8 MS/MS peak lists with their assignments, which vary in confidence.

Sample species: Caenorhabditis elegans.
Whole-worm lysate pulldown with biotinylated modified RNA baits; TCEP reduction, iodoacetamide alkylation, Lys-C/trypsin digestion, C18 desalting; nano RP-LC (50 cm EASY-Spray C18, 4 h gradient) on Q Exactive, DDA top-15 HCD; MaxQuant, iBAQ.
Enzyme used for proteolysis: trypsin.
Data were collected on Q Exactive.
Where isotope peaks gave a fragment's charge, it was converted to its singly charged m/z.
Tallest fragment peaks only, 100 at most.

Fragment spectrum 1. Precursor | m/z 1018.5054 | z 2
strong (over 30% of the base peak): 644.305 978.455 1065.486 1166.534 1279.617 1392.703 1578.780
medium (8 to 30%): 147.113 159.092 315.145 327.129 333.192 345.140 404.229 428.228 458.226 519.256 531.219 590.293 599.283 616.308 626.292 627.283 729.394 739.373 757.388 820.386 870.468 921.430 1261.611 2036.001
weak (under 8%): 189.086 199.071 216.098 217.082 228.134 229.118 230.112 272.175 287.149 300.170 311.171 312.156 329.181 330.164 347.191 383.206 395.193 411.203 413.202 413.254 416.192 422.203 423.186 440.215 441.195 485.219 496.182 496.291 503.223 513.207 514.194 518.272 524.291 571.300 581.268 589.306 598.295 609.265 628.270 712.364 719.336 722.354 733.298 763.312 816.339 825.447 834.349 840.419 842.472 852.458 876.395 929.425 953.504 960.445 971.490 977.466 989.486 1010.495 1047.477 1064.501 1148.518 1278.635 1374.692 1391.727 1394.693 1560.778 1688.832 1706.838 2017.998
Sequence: no reliable match

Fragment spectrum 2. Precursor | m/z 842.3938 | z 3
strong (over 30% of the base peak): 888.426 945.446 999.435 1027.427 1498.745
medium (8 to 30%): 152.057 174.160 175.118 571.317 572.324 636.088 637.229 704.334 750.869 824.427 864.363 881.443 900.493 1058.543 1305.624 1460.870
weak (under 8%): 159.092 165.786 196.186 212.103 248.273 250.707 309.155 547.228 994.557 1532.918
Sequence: unidentified

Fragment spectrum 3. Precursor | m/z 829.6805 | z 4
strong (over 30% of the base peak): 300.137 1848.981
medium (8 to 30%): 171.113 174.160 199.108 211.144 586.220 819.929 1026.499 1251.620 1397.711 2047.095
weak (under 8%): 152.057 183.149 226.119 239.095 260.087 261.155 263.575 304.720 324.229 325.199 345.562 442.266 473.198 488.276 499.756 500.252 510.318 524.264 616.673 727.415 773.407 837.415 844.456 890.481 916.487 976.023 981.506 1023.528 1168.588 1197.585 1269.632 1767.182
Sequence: SGDNVFVHGIAATPTPLLQSLSEHAVAN[+0.9840]NLNK
ID confidence: 0.70
Not ruled out: SGDNVFVHGIAATPTPLLQSLSEHAVANN[+0.9840]LNK (confidence 0.15); another sequence or form (confidence 0.15)
Fragment assignments, taking the likeliest candidate: 261.155 = y2+ | 488.276 = y4+ | 773.407 = y7+ | 844.456 = y8+ | 981.506 = y9+ | 1197.585 = y11+ | 1397.711 = y13+ | 819.929 = y15++ | 1848.981 = y17+ | 2047.095 = y19+ | 260.087 = b3+ | 473.198 = b5+ | 1026.499 = b10+ | 1168.588 = b12+ | 1269.632 = b13+ | 916.487 = y17-NH3++ | 1251.620 = b13-H2O+ | 171.113 = internal GI | 183.149 = internal PL-CO | 199.108 = internal TP | 211.144 = internal PL | 324.229 = internal PLL | 442.266 = internal LLQS

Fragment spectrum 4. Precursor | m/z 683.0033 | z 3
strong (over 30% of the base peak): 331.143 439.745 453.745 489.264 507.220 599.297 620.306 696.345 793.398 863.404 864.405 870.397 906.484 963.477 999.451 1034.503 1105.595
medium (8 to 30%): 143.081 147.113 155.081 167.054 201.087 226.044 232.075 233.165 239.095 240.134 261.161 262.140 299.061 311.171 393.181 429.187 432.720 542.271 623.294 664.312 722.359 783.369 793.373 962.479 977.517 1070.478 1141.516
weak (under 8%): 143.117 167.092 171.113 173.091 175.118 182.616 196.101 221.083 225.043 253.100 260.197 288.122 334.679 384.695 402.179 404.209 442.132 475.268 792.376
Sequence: AYH[+57.0215]IGPPLAAESYLNMDK
ID confidence: 0.70
Not ruled out: another sequence or form (confidence 0.30)
Fragment assignments: 147.113 = y1+ | 262.140 = y2+ | 393.181 = y3+ | 507.220 = y4+ | 620.306 = y5+ | 783.369 = y6+ | 870.397 = y7+ | 999.451 = y8+ | 1070.478 = y9+ | 1141.516 = y10+ | 429.187 = b3+ | 542.271 = b4+ | 599.297 = b5+ | 696.345 = b6+ | 793.398 = b7+ | 906.484 = b8+ | 453.745 = b8++ | 977.517 = b9+ | 489.264 = b9++ | 143.081 = internal AA | 143.117 = internal IG-CO | 155.081 = internal GP | 171.113 = internal IG | 173.091 = internal AE-CO | 201.087 = internal AE

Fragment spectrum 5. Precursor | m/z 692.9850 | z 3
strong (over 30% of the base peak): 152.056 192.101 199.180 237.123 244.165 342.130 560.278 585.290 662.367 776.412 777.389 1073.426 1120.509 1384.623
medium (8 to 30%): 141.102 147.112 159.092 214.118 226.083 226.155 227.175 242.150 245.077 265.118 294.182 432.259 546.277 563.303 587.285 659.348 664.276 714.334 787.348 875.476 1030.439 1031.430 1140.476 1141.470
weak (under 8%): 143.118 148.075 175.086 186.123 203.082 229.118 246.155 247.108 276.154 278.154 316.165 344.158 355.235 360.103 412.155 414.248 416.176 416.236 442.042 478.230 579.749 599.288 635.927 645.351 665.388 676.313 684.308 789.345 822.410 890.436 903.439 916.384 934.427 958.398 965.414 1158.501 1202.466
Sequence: [+57.0215]-KFVMVNVEDDEEPEDPK
ID confidence: 0.70
Not ruled out: K[+57.0215]FVMVNVEDDEEPEDPK (confidence 0.20)
Fragment assignments, taking the likeliest candidate: 147.112 = y1+ | 244.165 = y2+ | 585.290 = y5+ | 714.334 = y6+ | 958.398 = y8+ | 1073.426 = y9+ | 1202.466 = y10+ | 186.123 = b1+ | 432.259 = b3+ | 563.303 = b4+ | 662.367 = b5+ | 776.412 = b6+ | 875.476 = b7+ | 560.278 = b9++ | 226.155 = y2-H2O+ | 316.165 = b2-NH3+ | 414.248 = b3-H2O+ | 546.277 = b4-NH3+ | 342.130 = internal PED | 360.103 = internal EDD

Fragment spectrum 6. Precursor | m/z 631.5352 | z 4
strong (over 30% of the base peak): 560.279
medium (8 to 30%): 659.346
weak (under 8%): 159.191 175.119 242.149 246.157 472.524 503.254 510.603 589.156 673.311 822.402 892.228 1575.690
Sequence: LFNC[+57.0215]LHDC[+57.0215]KTNNSEEVSSPNR with an M+2 precursor
ID confidence: 0.50
Not ruled out: another sequence or form (confidence 0.50)
Fragment assignments: 175.119 = y1+ | 560.279 = y5+ | 659.346 = y6+

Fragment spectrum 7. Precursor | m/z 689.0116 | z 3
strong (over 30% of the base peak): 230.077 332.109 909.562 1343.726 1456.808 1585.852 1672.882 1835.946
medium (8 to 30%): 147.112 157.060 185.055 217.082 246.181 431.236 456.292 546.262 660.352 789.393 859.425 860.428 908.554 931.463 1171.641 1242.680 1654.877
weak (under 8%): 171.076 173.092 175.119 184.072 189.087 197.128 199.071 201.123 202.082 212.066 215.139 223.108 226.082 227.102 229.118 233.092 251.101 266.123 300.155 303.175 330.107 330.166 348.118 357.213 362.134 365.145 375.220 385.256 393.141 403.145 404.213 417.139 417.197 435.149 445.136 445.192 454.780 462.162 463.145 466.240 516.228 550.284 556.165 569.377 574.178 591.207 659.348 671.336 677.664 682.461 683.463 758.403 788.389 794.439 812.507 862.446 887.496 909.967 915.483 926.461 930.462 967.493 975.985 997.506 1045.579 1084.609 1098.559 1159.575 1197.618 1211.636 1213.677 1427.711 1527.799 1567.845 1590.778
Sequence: NN[+0.9840]YSEITASGLRPTGQEVK
ID confidence: 0.90
Not ruled out: N[+0.9840]NYSEITASGLRPTGQEVK (confidence 0.05)
Elemental formula: C87H141N25O33; Bonds covered: 13 of 18; Stretches of unproven order: G10-R12, P13-Q16
Fragment assignments, taking the likeliest candidate: 147.112 = y1+ | 246.181 = y2+ | 375.220 = y3+ | 758.403 = y7+ | 1084.609 = y10+ | 1171.641 = y11+ | 1242.680 = y12+ | 1343.726 = y13+ | 1456.808 = y14+ | 1585.852 = y15+ | 1672.882 = y16+ | 1835.946 = y17+ | 975.985 = y18++ | 230.077 = b2+ | 393.141 = b3+ | 357.213 = y3-H2O+ | 1567.845 = y15-H2O+ | 1654.877 = y16-H2O+ | 909.967 = y17-NH3++ | 212.066 = b2-H2O+ | 462.162 = b4-H2O+ | 463.145 = b4-NH3+ | 591.207 = b5-H2O+ | 202.082 = a2+ | 365.145 = a3+ | 173.092 = internal TA | 189.087 = internal SE-CO | 197.128 = internal IT-H2O | 199.071 = internal SE-H2O | 201.123 = internal EV-CO | 215.139 = internal IT | 217.082 = internal SE | 223.108 = internal YS-CO | 229.118 = internal EV | 233.092 = internal YS-H2O | 251.101 = internal YS | 330.166 = internal SEI

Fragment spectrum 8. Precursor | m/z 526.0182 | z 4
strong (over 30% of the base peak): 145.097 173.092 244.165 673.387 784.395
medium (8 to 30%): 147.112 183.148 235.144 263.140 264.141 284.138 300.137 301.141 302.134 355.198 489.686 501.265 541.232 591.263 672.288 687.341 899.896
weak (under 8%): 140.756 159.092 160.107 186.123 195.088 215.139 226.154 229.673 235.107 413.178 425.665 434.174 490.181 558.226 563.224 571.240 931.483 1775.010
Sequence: ATESITSN[+0.9840]LASVAAGYGNVFK
ID confidence: 0.30
Not ruled out: ATESITSNLASVAAGYGNVFK with an M+1 precursor (confidence 0.20); another sequence or form (confidence 0.50)
Fragment assignments, taking the likeliest candidate: 147.112 = y1+ | 784.395 = y7+ | 173.092 = b2+ | 302.134 = b3+ | 145.097 = a2+ | 215.139 = internal IT